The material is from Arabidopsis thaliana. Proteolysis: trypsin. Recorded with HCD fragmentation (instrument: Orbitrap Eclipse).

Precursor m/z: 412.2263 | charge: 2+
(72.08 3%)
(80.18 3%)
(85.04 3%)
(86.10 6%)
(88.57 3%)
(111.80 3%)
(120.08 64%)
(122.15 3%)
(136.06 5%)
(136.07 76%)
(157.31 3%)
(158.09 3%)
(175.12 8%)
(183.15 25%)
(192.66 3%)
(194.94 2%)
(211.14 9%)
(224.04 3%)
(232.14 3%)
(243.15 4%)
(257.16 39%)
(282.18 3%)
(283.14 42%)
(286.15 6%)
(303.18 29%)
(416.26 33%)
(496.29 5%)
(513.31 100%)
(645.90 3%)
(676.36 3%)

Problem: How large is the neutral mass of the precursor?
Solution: Neutral mass: 822.438 Da; formula: (m/z − 1.00728) × 2.

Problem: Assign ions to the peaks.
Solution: y1 +R at 175.12 | y2 +G at 232.14 | y3 +A at 303.18 | y4 +L at 416.26 | y5 +P at 513.31 | y5^2 at 257.16 | y6 +Y at 676.36 | y1-NH3 at 158.09 | y3-NH3 at 286.15 | y5-NH3 at 496.29 | a2 at 283.14 | int(PL-CO) at 183.15 | int(PL) at 211.14 | int(PLA) at 282.18 | Imm-L/I at 86.10 | Imm-F at 120.08 | Imm-Y at 136.07

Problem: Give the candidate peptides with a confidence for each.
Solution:
1. FYPLAGR - 0.99

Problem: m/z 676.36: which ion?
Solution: At m/z 676.36 the ion is y6, which denotes the last 6 residues (YPLAGR), charge 1+.

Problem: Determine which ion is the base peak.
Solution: The identity of the m/z 513.31 peak is y5: the last 5 residues (PLAGR), charge 1+.

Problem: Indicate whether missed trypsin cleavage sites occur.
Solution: None present.

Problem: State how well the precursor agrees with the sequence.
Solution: The expected m/z is 412.2267, making the error -0.9 ppm.